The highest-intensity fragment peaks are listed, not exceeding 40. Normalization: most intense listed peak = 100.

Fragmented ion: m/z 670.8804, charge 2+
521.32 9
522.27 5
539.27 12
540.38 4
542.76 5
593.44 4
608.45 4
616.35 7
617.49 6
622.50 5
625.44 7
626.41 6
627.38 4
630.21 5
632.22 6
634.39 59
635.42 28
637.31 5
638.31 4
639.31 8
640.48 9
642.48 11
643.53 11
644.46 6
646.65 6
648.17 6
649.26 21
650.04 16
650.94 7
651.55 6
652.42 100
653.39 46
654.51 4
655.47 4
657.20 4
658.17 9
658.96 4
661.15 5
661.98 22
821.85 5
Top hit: none found
Measured neutral mass: 1339.746 Da

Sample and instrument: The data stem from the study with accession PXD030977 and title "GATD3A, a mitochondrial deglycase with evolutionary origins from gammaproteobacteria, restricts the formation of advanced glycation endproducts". The sample was sourced from Mus musculus. Sample conditions: strain: C57BL/6J; material: heart left ventricle mitochondria; genotype: Gatd3a FLAG knock-in (homozygous); extract: anti-FLAG co-immunoprecipitation of GATD3A. For digestion, trypsin was used. Peptides were fragmented with CID and the spectra were recorded on Orbitrap Fusion Lumos. The fragment scans are low resolution (about ±0.5 m/z).